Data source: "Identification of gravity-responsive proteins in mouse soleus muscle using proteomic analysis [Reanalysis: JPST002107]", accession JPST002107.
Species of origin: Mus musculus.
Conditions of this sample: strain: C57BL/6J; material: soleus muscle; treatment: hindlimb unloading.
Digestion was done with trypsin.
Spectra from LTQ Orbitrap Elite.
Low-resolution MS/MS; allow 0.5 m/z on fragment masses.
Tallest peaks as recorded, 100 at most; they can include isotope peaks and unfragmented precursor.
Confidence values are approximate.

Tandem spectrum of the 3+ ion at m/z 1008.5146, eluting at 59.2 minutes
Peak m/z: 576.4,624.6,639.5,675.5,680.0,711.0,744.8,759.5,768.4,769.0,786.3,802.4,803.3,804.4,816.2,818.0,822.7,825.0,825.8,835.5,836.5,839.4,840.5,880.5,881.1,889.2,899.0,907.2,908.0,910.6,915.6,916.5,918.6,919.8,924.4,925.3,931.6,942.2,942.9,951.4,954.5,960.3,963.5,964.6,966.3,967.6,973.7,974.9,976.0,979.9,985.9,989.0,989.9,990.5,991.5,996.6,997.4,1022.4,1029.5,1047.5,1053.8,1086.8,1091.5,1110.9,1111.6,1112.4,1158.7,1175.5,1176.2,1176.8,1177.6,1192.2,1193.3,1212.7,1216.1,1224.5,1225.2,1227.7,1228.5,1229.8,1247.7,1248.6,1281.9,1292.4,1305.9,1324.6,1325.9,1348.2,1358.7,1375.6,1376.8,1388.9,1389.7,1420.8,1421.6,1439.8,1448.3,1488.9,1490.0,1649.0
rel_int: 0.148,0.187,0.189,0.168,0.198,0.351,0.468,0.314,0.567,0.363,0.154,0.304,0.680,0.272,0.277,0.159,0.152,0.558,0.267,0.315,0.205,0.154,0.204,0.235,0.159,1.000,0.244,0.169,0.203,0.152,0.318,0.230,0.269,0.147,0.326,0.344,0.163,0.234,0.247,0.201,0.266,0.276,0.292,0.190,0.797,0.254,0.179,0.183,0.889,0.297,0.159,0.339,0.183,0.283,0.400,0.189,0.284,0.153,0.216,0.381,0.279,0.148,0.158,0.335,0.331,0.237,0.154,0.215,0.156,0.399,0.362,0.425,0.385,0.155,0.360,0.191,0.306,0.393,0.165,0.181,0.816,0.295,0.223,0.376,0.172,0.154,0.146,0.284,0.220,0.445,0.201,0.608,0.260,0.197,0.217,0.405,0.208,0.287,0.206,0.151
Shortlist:
- KALQEAH(+57.02)QQTLDDLQAEEDKVNTLTK [50%]
- KALQE(+57.02)AHQQTLDDLQAEEDKVNTLTK [10%]
- (+57.02)-KALQEAHQQTLDDLQAEEDKVNTLTK [10%]
Positional isomers that this scan does not fully resolve.
Neutral mass: 3022.522 Da
Ions assigned (first sequence): y5 (576.4), y6 (675.5), y7 (803.3), y8 (918.6), y9 (1047.5), y11 (1247.7), y12 (1375.6), y13 (1488.9), y13++ (744.8), y14++ (802.4), y20++ (1192.2), y21++ (1227.7), y22++ (1292.4), y25++ (1448.3), b7 (835.5), b8 (963.5), b9 (1091.5), b12 (1420.8), b12++ (711.0), b13++ (768.4), b14++ (825.0), b15++ (889.2), b16++ (924.4), b17++ (989.0), b18++ (1053.8), b19++ (1110.9), b21++ (1224.5), b22++ (1281.9), b24++ (1388.9), y9-H2O (1029.5), y12-NH3 (1358.7), b10-NH3 or b20++ (1175.5), y7 iso1 (804.4), b7 iso1 (836.5), y8 iso1 (919.8), b8 iso1 (964.6), y11 iso1 (1248.6), y12 iso1 (1376.8), b12 iso1 (1421.6), y13 iso1 (1490.0)